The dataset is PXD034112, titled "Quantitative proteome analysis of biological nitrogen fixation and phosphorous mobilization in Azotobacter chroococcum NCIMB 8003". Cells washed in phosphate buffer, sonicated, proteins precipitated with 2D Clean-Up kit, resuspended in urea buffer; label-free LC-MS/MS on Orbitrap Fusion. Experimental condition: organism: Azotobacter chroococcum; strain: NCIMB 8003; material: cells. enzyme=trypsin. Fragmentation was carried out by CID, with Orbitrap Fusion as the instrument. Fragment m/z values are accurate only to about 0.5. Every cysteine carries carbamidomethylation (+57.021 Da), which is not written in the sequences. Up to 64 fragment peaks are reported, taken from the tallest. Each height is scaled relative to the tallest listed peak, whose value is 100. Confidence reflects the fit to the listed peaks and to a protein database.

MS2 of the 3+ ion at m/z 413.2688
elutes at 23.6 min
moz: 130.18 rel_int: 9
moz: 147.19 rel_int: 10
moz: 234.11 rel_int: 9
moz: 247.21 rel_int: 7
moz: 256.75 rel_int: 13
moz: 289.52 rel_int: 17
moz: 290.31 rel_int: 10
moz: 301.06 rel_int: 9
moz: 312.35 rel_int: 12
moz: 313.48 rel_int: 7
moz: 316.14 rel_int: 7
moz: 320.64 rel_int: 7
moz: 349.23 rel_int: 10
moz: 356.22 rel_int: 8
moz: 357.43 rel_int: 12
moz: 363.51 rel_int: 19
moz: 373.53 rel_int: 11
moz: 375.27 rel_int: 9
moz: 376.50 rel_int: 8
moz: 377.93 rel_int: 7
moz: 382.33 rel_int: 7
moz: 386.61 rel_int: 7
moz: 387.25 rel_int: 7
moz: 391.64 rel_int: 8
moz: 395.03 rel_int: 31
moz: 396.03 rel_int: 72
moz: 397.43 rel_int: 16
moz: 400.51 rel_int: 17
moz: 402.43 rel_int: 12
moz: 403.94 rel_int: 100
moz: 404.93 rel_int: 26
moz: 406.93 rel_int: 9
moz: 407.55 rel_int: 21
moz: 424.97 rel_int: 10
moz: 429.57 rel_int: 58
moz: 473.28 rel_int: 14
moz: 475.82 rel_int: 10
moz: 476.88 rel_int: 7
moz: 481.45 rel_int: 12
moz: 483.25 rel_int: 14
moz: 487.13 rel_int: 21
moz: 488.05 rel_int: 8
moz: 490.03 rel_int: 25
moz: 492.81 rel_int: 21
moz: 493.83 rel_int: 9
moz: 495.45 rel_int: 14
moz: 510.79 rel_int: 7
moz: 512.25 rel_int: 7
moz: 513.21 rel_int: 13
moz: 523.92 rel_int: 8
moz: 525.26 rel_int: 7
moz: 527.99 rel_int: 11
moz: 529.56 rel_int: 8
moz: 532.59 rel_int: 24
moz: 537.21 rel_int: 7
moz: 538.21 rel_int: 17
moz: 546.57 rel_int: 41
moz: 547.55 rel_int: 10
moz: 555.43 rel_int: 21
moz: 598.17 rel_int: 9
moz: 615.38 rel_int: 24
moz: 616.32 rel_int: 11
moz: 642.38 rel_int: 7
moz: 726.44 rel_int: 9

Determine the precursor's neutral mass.
1236.785 Da, which is the difference m/z − 1.00728 multiplied by 3.

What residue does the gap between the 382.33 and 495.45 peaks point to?
For a gap of 113.12, the match is leucine or isoleucine (L/I), with residue mass 113.08.

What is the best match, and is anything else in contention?
RKPIQQGGLLK [99%]

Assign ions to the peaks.
b7-H2O++ 396.03, b10++ 546.57, b9++ 490.03, y6+ 615.38, parent-H2O+++ 407.55, y5+ 487.13, b4+ 495.45, b5++ 312.35, y6+ M+1 616.32, y1+ 147.19, y5+ M+1 488.05, y3-NH3+ 356.22, b3+ 382.33

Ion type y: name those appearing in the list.
y1, y5 and y6.

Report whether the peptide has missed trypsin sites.
Yes; the enzyme missed 1, after R1.

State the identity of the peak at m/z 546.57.
The annotation at m/z 546.57 is b10++, which stands for the first 10 residues (RKPIQQGGLL), charge 2+.